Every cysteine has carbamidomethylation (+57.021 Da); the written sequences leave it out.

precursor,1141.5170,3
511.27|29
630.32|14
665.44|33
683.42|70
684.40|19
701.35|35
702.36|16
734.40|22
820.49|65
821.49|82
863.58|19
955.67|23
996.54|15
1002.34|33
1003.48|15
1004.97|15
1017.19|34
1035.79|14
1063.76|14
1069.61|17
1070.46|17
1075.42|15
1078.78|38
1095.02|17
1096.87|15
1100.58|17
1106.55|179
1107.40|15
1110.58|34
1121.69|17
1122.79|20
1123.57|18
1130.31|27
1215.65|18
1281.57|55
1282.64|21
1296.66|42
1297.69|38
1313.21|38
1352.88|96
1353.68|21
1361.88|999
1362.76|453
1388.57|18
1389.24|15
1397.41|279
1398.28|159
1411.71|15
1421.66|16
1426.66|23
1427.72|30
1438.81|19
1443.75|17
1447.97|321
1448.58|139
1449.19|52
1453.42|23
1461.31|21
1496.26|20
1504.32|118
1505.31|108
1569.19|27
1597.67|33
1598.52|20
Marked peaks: y24(2+) 1361.88 | y26(2+) 1447.97 | y25(2+) 1397.41 | y27(2+) 1504.32 | y24-H2O(2+) 1352.88 | y14(2+) 821.49 | b8-H2O 683.42 | y11 1296.66 | y23(2+) 1313.21 | y11 iso1 1297.69 | b8 701.35 | y10 1110.58 | b6-H2O 511.27 | b8-H2O iso1 684.40 | b8 iso1 702.36
Assignment: ATGGELTAPPVVETSKNEDDDWGEDFSEEAVK (confidence 0.90)
Modifications: none
Error: -0.9 ppm
Share of listed intensity explained: 52%
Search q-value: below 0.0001
Order taken from the database: A1-E5, P10-E18, G23-K32

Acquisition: The sample was obtained from Magallana gigas. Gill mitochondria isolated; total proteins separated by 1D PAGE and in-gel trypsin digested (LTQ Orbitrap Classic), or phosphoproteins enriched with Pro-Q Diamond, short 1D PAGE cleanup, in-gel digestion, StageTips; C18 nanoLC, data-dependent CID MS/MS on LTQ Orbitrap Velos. Sample details: material: gill mitochondria; extract: phosphoprotein-enriched mitochondrial proteins. The enzyme used for digestion was trypsin. Low-resolution MS/MS; allow 0.5 m/z on fragment masses.